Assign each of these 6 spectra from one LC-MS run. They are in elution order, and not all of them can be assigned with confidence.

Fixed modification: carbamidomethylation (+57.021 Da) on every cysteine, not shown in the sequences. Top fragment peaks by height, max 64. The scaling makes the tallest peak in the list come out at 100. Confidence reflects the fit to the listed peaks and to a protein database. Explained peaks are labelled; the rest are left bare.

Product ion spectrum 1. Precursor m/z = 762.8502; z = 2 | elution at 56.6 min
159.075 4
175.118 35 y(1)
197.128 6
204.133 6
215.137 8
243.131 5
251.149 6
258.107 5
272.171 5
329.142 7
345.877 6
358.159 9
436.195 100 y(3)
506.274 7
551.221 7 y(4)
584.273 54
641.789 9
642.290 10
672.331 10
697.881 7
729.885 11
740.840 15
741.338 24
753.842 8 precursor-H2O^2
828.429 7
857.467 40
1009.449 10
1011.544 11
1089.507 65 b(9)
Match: FDNNRVEVDCTR (35%)

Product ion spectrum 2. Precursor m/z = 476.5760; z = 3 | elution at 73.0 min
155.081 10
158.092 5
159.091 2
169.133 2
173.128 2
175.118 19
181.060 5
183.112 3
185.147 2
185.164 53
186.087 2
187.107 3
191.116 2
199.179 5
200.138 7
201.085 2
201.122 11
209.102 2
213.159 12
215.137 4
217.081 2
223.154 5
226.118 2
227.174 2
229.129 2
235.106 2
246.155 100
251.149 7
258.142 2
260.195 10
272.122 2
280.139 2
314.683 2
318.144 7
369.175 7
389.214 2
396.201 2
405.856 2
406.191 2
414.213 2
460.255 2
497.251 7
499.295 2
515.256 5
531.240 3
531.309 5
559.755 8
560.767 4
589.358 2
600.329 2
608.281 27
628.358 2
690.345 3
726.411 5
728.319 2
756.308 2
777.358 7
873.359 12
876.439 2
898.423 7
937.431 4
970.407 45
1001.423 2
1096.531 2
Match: none found

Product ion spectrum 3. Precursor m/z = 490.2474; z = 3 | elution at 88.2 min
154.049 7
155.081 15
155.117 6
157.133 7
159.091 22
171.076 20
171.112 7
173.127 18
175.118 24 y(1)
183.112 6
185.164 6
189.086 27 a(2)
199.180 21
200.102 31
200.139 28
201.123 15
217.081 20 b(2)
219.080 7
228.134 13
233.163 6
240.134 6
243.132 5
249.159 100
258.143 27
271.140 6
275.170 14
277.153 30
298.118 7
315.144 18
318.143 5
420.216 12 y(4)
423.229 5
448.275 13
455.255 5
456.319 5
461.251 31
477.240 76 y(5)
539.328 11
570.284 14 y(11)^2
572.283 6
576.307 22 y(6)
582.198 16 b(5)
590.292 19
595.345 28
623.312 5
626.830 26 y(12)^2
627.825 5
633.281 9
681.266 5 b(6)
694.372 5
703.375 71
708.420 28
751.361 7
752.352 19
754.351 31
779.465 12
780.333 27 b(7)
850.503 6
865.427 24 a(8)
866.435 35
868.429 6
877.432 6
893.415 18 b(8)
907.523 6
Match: SEIDDVVLVGGSTR with a sodium ion in place of a proton (+21.982 Da) (unlocalised) (90%)

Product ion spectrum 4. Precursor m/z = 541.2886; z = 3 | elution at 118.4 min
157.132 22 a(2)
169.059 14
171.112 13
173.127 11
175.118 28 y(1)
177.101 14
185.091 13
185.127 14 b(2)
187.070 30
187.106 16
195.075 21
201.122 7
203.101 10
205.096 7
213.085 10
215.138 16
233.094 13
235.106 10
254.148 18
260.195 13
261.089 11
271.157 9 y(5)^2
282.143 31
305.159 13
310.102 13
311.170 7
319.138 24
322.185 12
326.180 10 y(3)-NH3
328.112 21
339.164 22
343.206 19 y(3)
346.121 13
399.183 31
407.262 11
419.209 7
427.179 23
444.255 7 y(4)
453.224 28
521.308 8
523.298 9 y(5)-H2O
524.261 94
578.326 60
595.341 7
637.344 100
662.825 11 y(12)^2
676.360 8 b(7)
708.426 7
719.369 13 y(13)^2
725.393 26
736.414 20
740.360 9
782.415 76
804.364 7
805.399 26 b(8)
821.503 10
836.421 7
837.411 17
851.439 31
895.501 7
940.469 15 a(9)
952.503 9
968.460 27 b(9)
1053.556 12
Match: ALIAAVDEYIPTPAR with a sodium ion in place of a proton (+21.982 Da); the site is not settled (90%)

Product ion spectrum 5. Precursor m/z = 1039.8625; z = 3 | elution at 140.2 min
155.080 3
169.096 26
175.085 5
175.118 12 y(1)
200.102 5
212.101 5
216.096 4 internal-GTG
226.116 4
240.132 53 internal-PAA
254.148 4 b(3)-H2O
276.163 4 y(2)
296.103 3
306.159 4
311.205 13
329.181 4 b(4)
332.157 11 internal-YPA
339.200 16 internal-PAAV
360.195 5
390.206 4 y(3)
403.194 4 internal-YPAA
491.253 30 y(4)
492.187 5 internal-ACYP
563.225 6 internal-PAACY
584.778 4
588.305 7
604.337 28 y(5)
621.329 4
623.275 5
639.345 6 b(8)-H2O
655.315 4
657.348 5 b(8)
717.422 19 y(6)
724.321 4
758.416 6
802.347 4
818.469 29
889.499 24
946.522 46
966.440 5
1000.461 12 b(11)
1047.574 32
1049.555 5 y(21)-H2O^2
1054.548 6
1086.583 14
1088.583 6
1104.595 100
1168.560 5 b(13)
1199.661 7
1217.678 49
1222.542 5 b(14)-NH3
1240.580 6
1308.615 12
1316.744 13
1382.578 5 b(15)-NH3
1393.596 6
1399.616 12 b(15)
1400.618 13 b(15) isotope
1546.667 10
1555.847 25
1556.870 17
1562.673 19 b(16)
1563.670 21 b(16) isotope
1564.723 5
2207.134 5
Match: GTIGGSLANNDPAACYPAAVLGTGAVIITNTR selected as M+2 (90%)
Calculated monoisotopic mass: 3114.5768 Da

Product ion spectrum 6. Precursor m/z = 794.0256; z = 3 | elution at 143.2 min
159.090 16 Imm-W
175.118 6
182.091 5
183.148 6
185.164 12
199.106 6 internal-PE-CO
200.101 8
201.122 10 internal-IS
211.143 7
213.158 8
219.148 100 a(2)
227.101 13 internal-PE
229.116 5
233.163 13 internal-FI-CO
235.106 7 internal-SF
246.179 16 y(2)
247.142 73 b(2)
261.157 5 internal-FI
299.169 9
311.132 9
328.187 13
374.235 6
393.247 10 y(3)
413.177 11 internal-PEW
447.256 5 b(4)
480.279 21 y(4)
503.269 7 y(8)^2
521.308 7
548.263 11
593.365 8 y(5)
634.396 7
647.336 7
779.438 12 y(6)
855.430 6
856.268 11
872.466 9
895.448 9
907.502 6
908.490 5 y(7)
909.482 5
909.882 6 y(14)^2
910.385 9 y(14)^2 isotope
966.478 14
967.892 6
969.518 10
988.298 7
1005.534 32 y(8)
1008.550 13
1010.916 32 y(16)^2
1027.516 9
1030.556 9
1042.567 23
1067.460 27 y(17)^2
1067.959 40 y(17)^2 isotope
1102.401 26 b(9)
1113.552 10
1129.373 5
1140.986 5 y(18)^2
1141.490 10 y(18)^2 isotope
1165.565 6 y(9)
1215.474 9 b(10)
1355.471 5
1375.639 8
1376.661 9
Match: VFISDNCDELCPEWLSFVK + a sodium ion in place of a proton (+21.982 Da) (site open) (90%)

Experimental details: Cleavage enzyme: trypsin. Acquisition instrument: Q Exactive.